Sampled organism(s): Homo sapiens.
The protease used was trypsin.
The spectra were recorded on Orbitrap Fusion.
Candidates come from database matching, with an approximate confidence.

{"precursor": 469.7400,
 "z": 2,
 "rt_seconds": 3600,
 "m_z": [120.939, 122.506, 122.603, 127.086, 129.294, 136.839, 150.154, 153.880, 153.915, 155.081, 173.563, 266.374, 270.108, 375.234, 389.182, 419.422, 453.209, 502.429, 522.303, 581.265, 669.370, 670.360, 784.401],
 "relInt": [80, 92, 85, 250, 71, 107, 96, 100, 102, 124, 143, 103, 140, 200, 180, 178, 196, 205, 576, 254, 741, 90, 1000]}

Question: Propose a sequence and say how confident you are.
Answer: GPDFFTRV
Assignment confidence: 99%
Other candidates: none found

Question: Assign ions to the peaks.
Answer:
a2: 127.086
b2: 155.081
b3: 270.108
y3: 375.234
y4: 522.303
y5: 669.370
y6: 784.401

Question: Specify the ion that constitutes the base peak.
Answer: Assignment for m/z 784.401: y6, i.e. the last 6 residues (DFFTRV), charge 1+.

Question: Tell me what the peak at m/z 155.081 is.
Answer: You are looking at b2 at m/z 155.081, which corresponds to the first 2 residues (GP), charge 1+.

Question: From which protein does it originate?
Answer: Azurocidin (AZU1, P20160), residues 225 to 232.

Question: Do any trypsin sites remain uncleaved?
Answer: 1: after R7.